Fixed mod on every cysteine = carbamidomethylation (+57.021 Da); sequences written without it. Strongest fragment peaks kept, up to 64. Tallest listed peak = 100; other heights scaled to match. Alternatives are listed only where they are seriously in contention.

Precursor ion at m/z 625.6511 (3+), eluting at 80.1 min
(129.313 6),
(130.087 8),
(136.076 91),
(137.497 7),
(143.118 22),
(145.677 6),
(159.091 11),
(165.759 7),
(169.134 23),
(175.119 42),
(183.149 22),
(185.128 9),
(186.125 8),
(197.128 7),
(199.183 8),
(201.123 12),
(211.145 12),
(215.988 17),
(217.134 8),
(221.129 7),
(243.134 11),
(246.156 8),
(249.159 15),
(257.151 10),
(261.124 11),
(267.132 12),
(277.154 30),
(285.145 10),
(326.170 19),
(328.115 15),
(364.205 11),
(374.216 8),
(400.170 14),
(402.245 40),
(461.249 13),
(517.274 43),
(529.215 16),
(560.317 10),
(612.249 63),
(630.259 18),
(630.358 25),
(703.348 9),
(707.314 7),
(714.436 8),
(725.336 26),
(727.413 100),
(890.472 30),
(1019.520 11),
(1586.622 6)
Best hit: (+42.01)-LEDETILEYPIDVQR (very likely)
Chemical formula: C83H131N19O30
Calculated mass: 1873.9309 Da
Error: +0.3 ppm
Explained intensity: 68%
From protein: Unconventional myosin-Vb (MYO5B, Q9ULV0)
Position in protein: 42-56
Protein's organism: Homo sapiens
Neutral mass: 1873.931 Da
Stretches of unproven order: L1-E2, V13-Q14
Annotated peaks:
- 136.076: immonium Y
- 175.119: y1
- 183.149: int(PI-CO)
- 211.145: int(PI)
- 243.134: int(LE)
- 257.151: a2
- 261.124: int(YP)
- 267.132: b2-H2O
- 285.145: b2
- 326.170: int(PID)
- 364.205: y6++
- 400.170: b3
- 402.245: y3
- 517.274: y4
- 529.215: b4
- 612.249: b5-H2O
- 630.259: b5
- 630.358: y5
- 725.336: b6-H2O
- 727.413: y6
- 890.472: y7
- 1019.520: y8

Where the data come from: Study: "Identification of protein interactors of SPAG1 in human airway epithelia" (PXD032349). The sample derives from Homo sapiens. Protease used: trypsin. MS2 spectra: HCD, acquired on Q Exactive HF.